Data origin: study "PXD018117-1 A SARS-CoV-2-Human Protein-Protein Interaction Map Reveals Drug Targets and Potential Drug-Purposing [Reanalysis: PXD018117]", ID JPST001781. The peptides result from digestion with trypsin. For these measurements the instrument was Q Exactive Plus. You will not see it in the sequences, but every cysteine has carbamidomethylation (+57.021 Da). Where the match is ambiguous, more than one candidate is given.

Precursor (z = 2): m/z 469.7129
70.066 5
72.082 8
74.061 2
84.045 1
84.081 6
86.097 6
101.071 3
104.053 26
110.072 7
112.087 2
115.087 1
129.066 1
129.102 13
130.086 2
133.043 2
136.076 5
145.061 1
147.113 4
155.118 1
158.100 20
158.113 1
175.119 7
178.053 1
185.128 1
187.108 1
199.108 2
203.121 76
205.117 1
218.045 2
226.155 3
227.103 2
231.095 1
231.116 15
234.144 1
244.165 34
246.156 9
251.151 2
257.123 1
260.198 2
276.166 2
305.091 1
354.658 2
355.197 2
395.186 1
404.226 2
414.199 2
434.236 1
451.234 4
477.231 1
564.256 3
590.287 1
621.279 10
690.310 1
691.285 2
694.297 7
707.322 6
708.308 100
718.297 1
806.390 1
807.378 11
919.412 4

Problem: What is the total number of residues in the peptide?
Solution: Its length is 8 residues.

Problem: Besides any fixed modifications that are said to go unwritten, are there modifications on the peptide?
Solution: Negative.

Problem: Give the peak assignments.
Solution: 175.12 -> y1 +R | 276.17 -> y2 +T | 404.23 -> y3 +Q | 564.26 -> y4 +C | 621.28 -> y5 +G | 708.31 -> y6 +S | 354.66 -> y6^2 | 807.38 -> y7 +V | 231.12 -> b2 +MV | 691.29 -> y6-NH3 | 395.19 -> y7-H2O^2 | 203.12 -> a2 | 145.06 -> internal SG | 187.11 -> internal VS | 305.09 -> internal SGC | 72.08 -> immonium V | 74.06 -> immonium T | 84.05 -> immonium Q-NH3 | 101.07 -> immonium Q | 104.05 -> immonium M | 112.09 -> immonium R-NH3 | 133.04 -> immonium C(cam)

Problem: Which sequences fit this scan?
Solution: MVSGCQTR
Estimated confidence: high, 99%
Also possible: nothing close

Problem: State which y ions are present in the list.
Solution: y1, y2, y3, y4, y5, y6 and y7.

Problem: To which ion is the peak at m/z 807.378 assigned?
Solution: m/z 807.378 is labelled y7, which refers to the last 7 residues (VSGCQTR), charge 1+.

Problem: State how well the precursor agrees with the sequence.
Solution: Since the calculated m/z is 469.7128, the error works out to +0.3 ppm.

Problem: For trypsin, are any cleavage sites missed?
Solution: Zero.